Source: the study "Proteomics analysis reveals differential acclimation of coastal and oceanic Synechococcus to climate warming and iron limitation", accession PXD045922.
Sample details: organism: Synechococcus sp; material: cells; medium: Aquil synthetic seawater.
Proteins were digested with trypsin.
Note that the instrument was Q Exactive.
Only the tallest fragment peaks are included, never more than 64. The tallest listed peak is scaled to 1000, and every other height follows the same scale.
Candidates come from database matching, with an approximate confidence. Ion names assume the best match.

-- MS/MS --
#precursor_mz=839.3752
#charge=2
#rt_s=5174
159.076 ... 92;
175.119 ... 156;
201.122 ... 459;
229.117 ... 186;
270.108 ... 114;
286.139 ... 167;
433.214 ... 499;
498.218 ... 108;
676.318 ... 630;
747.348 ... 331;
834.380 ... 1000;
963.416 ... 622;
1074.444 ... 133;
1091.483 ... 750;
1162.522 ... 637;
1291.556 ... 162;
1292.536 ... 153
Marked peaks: 159.076 int(GT), 175.119 y1, 201.122 a2, 229.117 b2, 286.139 b3, 433.214 y4, 498.218 b5-H2O, 676.318 y6, 747.348 y7, 834.380 y8, 963.416 y9, 1074.444 y10-NH3, 1091.483 y10, 1162.522 y11, 1291.556 y12
Peptide call: DLGTEAQESAGWGSNR
Confidence: 99%
Calculated mass: 1676.7390 Da | Backbone bonds with an ion: 11 of 15 | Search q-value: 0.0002